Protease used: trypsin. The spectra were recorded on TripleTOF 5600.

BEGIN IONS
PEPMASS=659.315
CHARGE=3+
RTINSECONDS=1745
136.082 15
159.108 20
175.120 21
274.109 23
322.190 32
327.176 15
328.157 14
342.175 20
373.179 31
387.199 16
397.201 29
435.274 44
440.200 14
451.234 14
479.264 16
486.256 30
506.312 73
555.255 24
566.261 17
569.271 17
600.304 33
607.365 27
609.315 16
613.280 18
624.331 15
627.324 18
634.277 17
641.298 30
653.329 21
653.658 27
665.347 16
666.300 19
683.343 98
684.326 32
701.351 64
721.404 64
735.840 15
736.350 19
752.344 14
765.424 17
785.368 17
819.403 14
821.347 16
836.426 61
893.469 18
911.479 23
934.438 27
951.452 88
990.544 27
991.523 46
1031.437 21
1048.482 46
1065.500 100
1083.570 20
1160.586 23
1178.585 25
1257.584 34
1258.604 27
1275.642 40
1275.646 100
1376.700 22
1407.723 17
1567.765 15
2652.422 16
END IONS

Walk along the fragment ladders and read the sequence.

The precursor sits at m/z 659.315 with charge 3+, so the neutral mass is 1974.923 Da.

Reading the y ions from the C-terminus, with water plus a proton (19.018) as the start:
y1 175.120: +156.102 = R
y2 322.190: +147.070 = F
y3 435.274: +113.084 = L/I
y4 506.312: +71.038 = A
y5 607.365: +101.053 = T
y6 721.404: +114.039 = N
y7 836.426: +115.022 = D
y8 951.452: +115.026 = D
y9 1065.500: +114.048 = N
y10 1178.585: +113.085 = L/I
y11 1275.642: +97.057 = P
y12 1376.700: +101.058 = T
Interval from the last y ion to the full peptide (MH+): 599.23 = an unresolved gap

b series | from N-terminus | start H+ (1.007):
b(n) 373.179: +372.172 = a gap consistent with W + W
b(n) 486.256: +113.077 = L/I
b(n) 600.304: +114.048 = N
b(n) 701.351: +101.047 = T
b(n) 911.479: +210.128 = maybe L/I + P; order not shown

Sequence with mass gaps: {372.172}LNTPLNDDNTALFR. Leu and Ile weigh the same, so both are written L.

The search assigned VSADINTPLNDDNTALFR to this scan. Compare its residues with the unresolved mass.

The gap of 372.172 is VSAD, calculated 372.164.
Whole peptide: calculated 1974.965 Da, measured 1974.923.

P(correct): 99%
Labelled peaks: y9 = 1065.500, b7-18 = 683.343, y8 = 951.452, y4 = 506.312, y6 = 721.404, b7 = 701.351, y7 = 836.426, y9-17 = 1048.482, y3 = 435.274, y11 = 1275.642, b6 = 600.304, y2 = 322.190, b7-17 = 684.326, b4 = 373.179, b5 = 486.256, y11-17 = 1258.604, y5 = 607.365, prec-17^3 = 653.658, y8-17 = 934.438, y10 = 1178.585, internal-SAD = 274.109, b9 = 911.479, y10-18 = 1160.586, y12 = 1376.700, y1 = 175.120, prec-18^3 = 653.329, b9-18 = 893.469, y7-17 = 819.403